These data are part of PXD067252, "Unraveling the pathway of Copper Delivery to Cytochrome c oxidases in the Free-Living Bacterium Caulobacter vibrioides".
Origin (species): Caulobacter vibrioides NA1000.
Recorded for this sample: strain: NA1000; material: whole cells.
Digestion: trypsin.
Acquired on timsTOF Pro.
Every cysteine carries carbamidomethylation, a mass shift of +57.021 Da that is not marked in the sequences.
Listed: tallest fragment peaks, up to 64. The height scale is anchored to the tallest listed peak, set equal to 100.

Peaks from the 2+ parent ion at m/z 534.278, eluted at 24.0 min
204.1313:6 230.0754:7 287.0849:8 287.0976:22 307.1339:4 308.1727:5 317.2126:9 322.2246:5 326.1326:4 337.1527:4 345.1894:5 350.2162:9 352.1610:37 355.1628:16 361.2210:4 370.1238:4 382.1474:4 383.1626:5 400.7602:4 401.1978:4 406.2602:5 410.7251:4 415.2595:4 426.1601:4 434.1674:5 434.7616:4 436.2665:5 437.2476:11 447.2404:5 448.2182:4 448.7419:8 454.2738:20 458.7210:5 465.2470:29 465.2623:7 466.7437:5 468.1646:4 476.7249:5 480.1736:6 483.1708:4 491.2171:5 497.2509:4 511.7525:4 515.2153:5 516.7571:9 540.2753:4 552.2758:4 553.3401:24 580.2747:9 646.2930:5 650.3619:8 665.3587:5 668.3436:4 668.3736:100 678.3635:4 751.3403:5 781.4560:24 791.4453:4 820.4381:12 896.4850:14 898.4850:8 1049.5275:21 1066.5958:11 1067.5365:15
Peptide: GNDIDVHLGK
Reliability: confident, 99%
Mods: none; Molecular formula: C45H74N14O16; Monoisotopic mass: 1066.5407 Da; Matched intensity: 58%; Bonds covered: 7 of 9; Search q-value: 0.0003; Protein: Transcriptional regulator of stalk biogenesis staR (staR, A0A0H3C9J9); Protein positions: 5-14; Cleavage: one end was not made by the enzyme
Fragment matches: 668.37 y6, 352.16 int(DVH), 465.25 int(IDVH), 553.34 y5, 781.46 y7, 287.10 b3, 454.27 y4, 896.49 y8, 437.25 y4-NH3, 317.21 y3, 350.22 int(VHL), 448.74 y8++, 650.36 y6-H2O, 230.08 int(ND), 204.13 y2, 383.16 b4-NH3, 436.27 y4-H2O, 515.22 b5, 308.17 int(HLG), 751.34 b7, 497.25 y9-NH3++